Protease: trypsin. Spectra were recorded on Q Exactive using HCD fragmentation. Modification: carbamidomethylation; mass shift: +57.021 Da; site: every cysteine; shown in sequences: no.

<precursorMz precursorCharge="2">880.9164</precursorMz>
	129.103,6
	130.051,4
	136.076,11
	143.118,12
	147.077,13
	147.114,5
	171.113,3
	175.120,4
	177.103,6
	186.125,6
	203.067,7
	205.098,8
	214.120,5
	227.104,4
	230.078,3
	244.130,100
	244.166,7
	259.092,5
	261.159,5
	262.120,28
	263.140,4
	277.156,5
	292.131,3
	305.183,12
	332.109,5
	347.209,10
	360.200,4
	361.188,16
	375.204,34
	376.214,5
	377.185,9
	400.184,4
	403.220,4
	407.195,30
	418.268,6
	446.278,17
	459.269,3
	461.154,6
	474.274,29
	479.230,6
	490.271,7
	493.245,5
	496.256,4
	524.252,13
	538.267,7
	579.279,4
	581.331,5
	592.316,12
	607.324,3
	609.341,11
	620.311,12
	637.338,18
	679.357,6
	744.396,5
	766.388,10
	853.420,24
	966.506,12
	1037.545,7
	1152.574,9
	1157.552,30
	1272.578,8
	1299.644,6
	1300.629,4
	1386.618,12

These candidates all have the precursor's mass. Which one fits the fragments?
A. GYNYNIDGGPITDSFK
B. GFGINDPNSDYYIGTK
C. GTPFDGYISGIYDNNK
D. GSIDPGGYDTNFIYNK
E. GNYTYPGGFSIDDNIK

B, GFGINDPNSDYYIGTK.

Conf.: confident, 99%
Identified fragments: y1 (147.114), y3 (305.183), y4 (418.268), y5 (581.331), y6 (744.396), y10 (1157.552), y10^2 (579.279), y11 (1272.578), y12 (1386.618), b2 (205.098), b3 (262.120), b4 (375.204), y1-H2O (129.103), a2 (177.103), a4 (347.209), int GIND (400.184), Y immonium (136.076)